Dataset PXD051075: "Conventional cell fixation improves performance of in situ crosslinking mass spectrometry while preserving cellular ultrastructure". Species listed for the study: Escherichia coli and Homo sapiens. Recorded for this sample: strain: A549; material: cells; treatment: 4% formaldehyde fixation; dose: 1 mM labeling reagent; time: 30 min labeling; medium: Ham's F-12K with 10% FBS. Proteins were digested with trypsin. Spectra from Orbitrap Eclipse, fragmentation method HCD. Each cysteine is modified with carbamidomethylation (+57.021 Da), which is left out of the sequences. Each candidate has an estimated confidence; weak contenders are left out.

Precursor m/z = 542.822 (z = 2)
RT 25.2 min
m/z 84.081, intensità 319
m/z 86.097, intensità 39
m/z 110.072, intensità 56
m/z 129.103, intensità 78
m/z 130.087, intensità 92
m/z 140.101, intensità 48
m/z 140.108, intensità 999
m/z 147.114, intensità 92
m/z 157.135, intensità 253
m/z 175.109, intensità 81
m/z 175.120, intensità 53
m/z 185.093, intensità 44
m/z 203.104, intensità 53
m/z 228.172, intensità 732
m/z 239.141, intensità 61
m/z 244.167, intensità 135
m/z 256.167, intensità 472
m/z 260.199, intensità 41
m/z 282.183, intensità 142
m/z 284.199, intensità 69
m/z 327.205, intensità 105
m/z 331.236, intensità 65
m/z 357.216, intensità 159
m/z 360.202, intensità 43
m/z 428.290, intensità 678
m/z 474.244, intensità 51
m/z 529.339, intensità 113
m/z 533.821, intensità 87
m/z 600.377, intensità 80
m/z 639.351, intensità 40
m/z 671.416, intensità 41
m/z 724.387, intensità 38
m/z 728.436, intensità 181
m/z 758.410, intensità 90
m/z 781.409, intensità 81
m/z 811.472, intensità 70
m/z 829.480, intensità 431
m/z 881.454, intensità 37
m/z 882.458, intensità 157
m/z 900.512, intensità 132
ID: K[Propionyl]ATGAATPK[Propionyl]K, probability 85%; none of these, probability 15%
Molecular formula: C48H85N13O15
Matched intensity: 66%
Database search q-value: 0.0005
From protein: Histone H1.4 (H1-4, P10412)
Protein positions: 140-149
Observed mass: 1083.629 Da
Residues the ladder does not order: K1-A2
Labelled peaks: 147.114 y1 | 331.236 y2 | 428.290 y3 | 529.339 y4 | 600.377 y5 | 671.416 y6 | 728.436 y7 | 829.480 y8 | 256.167 b2 | 357.216 b3 | 129.103 y1-18 | 130.087 y1-17 | 327.205 y6-18^2+ | 811.472 y8-18 | 239.141 b2-17 | 639.351 b7-18 | 157.135 a1 | 228.172 a2 | 533.821 precursor-18^2+ | 282.183 internal PK[Propionyl] | 84.081 K-17 immonium